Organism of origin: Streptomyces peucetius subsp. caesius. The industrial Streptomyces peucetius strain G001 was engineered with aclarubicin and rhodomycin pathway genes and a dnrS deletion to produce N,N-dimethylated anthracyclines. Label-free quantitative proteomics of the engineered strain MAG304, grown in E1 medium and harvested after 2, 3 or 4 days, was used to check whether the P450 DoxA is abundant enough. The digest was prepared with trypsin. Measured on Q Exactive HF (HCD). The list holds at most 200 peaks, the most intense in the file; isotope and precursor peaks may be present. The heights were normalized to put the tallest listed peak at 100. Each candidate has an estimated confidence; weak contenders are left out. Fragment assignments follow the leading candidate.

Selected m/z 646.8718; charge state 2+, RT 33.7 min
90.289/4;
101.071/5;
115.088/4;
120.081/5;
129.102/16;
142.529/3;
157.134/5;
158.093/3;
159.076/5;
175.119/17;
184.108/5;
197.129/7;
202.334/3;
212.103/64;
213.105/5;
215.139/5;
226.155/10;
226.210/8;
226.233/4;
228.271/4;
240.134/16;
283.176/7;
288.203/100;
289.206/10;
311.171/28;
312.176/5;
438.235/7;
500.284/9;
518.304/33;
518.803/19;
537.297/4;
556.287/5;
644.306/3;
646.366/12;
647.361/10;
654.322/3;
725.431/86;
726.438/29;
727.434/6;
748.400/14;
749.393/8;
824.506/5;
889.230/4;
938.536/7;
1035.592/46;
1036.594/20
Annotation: 175.119 -> y1 +R, 288.203 -> y2 +L, 500.284 -> y4 +PD, 725.431 -> y6 +PK, 824.506 -> y7 +V, 938.536 -> y8 +N, 1035.592 -> y9 +P, 518.304 -> y9²⁺, 159.076 -> b2 +AS, 158.093 -> y1-NH3, 240.134 -> b3-H2O, 184.108 -> int. PN-CO, 197.129 -> int. VP, 212.103 -> int. PN, 226.155 -> int. PK, 311.171 -> int. VPN, 438.235 -> int. PKPD, 213.105 -> int. PN 13C, 289.206 -> y2 13C, 312.176 -> int. VPN 13C, 518.803 -> y9²⁺ 13C, 726.438 -> y6 13C, 1036.594 -> y9 13C
Peptide call: ASVPNVPKPDLR
Est. probability: 99%
Could also be: nothing close
Modified residues: none
Formula: C57H97N17O17
Protein match: Lysyl oxidase family protein (OGH68_17655, A0ABY6IB94)
Residues: 342-353
Taxon: Streptomyces peucetius
Neutral mass: 1291.729 Da